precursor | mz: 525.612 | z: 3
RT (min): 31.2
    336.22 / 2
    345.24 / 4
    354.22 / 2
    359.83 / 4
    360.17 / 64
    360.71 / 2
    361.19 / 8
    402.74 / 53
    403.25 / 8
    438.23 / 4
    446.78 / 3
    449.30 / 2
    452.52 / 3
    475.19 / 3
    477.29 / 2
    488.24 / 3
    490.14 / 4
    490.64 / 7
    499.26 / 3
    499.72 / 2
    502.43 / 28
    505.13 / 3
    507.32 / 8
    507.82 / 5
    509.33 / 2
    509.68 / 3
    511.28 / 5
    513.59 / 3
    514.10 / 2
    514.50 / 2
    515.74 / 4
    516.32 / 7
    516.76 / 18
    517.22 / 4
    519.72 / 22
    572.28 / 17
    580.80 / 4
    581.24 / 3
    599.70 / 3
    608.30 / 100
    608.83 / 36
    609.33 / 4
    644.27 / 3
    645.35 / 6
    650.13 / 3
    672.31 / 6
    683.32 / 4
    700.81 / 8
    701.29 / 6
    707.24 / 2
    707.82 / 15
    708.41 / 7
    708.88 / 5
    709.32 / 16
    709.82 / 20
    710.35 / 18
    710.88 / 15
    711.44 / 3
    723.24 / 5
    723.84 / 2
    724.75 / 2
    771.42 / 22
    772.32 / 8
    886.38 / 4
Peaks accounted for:
  360.17 y_4+
  475.19 y_5+
  572.28 y_6+
  771.42 y_8+
  886.38 y_9+
  402.74 b_4++
  502.43 b_6++
  608.30 b_8++
  700.81 b_11++
  519.72 precursor-H2O+++
  772.32 y_8+ iso1
Suggested sequence: (+304.21)-RVEDAQPDAGGR
P(correct): 99%
Mods: a TMTpro tag on the N-terminus | Chemical formula: C58[13C]7H108N20[15N]2O23 | Monoisotopic mass: 1573.8133 Da | Backbone bonds with an ion: 6 of 11 | Protein match: Transcriptional regulator, MarR family (KY5_3848c, A0A291QBI0) | Protein positions: 166-177 | Neutral mass: 1573.814 Da | Residues the ladder does not order: R1-E3, A5-Q6, A9-G11

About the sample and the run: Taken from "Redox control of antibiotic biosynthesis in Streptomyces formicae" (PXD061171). Taxon: Streptomyces formicae. Recorded for this sample: material: whole-cell biomass; medium: SFM agar; time: 5 days growth. The protease used was trypsin. Acquisition: CID on Orbitrap Eclipse. Fragment masses are of low resolution, good to about 0.5 m/z.